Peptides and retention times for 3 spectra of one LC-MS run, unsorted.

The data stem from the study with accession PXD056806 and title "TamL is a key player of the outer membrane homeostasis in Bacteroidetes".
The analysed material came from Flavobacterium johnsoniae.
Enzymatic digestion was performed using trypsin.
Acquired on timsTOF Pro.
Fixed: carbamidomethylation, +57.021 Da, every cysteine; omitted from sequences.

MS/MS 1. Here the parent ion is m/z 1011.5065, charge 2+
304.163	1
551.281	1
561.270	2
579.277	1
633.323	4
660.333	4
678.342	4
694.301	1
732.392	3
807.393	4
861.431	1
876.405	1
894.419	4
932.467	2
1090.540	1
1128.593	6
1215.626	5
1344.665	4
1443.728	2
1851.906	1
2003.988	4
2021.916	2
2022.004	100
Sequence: IGSSSFVESPVAEVSEIER
P(correct): 0.99
Also possible: none close
Interpreted peaks: y2 (304.163); a6 (551.281); b6-H2O (561.270); b6 (579.277); y5 (633.323); b7-H2O (660.333); b7 (678.342); y6 (732.392); b8 (807.393); y7 (861.431); b9-H2O (876.405); b9 (894.419); y8 (932.467); b11 (1090.540); y10 (1128.593); y11 (1215.626); y12 (1344.665); y13 (1443.728); y17 (1851.906); parent (2022.004)
Recorded at 72.0 min

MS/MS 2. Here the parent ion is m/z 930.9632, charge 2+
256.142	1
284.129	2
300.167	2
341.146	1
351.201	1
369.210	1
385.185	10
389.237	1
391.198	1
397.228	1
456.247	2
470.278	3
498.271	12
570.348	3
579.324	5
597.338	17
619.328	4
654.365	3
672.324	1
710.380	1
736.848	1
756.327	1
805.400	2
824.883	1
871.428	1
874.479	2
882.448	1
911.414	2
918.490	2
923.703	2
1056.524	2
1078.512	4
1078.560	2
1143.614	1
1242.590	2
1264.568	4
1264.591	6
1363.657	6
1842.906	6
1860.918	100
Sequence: TPWLVGECIWTEELK
P(correct): 0.99
Also possible: none close
Interpreted peaks: b3 (385.185); y3 (389.237); a4 (470.278); b4 (498.271); b5-H2O (579.324); b5 (597.338); y5 (619.328); b6 (654.365); y6 (805.400); y14-H2O^2+ (871.428); y7 (918.490); b9 (1056.524); y8 (1078.512); b10 (1242.590); y10 (1264.591); y11 (1363.657); parent (1860.918)
Recorded at 78.9 min

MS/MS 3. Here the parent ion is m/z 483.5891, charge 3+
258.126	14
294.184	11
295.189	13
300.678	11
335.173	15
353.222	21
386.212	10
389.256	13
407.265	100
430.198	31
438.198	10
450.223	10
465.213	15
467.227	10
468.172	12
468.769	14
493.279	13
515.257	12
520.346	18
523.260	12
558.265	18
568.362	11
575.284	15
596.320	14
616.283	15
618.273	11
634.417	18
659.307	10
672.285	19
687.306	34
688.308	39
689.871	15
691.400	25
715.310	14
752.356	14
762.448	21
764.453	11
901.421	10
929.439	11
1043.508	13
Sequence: AWKGDEAGNLIFK
P(correct): 0.99
Also possible: none close
Interpreted peaks: b2 (258.126); y2 (294.184); b3 (386.212); y3-H2O (389.256); y3 (407.265); b9^2+ (465.213); y4 (520.346); y10-H2O^2+ (523.260); b5 (558.265); y11^2+ (596.320); b6 (687.306); y6 (691.400); y7 (762.448)
Recorded at 54.8 min